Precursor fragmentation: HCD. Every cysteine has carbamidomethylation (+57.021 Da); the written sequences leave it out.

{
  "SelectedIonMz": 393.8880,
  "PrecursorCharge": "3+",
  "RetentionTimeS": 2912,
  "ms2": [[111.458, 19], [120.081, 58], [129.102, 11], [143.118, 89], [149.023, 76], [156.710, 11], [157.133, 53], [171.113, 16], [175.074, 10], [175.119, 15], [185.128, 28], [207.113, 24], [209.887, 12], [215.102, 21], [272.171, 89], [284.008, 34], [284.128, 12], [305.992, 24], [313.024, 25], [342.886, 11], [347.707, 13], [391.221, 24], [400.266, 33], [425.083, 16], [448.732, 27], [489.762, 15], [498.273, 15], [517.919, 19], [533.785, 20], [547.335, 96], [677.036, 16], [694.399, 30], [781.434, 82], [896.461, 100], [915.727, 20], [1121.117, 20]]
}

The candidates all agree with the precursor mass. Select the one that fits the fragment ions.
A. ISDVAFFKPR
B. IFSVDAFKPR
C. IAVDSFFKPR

The answer is C, IAVDSFFKPR.

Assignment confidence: almost certain
Fragment matches:
y7: 896.461
y4: 547.335
int AV-CO: 143.118
y2: 272.171
y6: 781.434
Imm-F: 120.081
a2: 157.133
y3: 400.266
y5: 694.399
b2: 185.128
y7²⁺: 448.732
y6²⁺: 391.221
int VD: 215.102
y9²⁺: 533.785
int AV: 171.113
y8-NH3²⁺: 489.762
y8²⁺: 498.273
y1: 175.119
y5²⁺: 347.707